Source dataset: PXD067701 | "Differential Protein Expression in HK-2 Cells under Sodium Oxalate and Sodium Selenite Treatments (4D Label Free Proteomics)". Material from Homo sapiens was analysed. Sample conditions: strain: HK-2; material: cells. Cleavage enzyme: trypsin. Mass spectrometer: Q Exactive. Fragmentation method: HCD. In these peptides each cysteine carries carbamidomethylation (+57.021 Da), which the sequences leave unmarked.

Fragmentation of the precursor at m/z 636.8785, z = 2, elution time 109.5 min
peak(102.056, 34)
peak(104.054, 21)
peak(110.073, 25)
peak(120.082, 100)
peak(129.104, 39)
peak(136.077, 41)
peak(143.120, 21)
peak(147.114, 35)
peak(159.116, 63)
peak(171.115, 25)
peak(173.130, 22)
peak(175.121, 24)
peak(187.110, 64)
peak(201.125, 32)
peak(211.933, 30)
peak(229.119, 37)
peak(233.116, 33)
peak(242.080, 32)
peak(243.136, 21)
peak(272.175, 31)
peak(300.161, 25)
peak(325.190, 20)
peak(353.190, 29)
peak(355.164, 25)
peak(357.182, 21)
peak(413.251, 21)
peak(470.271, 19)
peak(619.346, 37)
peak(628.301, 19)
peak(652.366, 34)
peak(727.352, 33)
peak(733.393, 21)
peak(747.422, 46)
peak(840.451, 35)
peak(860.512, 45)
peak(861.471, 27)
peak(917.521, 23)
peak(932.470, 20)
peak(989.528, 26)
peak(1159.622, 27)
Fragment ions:
175.121  y1 +R
272.175  y2 +P
619.346  y5 +FSI
747.422  y6 +Q
860.512  y7 +L
989.528  y8 +E
171.115  b2 +IG
413.251  b4 +LE
143.120  a2
102.056  imm(E)
120.082  imm(F)
Assignment: IGLELQFSIPR [almost certain]
Modified residues: none | Formula: C59H97N15O16 | Mass error: +14.7 ppm | Source protein: CUB domain-containing protein 1 (CDCP1, Q9H5V8) | Organism: Homo sapiens | Measured neutral mass: 1271.742 Da